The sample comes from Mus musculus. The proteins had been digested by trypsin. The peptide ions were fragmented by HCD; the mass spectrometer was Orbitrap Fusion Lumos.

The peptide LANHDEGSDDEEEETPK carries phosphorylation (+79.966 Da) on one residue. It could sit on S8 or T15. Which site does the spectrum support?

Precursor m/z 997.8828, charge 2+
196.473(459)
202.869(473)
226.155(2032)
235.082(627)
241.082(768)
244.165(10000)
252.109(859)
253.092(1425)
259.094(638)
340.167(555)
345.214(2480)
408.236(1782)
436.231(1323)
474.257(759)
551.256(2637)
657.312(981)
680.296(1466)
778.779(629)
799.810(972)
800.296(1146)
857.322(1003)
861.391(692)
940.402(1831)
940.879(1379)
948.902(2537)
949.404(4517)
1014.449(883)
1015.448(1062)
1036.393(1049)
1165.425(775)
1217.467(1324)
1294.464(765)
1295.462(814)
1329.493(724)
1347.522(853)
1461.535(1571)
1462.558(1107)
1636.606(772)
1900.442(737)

Modified at S8: LANHDEGS(+79.97)DDEEEETPK. Agreement with y3 at 345.214, y4 at 474.257 and y7 at 861.391 is found for S8 but not for T15.

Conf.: almost certain, 99%
Assignments:
m/z 244.165: y2
m/z 345.214: y3
m/z 474.257: y4
m/z 861.391: y7
m/z 436.231: b4
m/z 551.256: b5
m/z 680.296: b6
m/z 226.155: y2-H2O
m/z 1217.467: y11-H3PO4
m/z 1461.535: y13-H3PO4
m/z 799.810: y14-H3PO4 2+
m/z 1036.393: b10-H3PO4
m/z 1165.425: b11-H3PO4
m/z 1294.464: b12-H3PO4
m/z 408.236: a4
m/z 948.902: p-H3PO4 2+
m/z 241.082: internal-EE-H2O
m/z 252.109: internal-NH
m/z 253.092: internal-HD
m/z 259.094: internal-EE
m/z 949.404: p-H3PO4 2+ M+1
m/z 1295.462: b12-H3PO4 M+1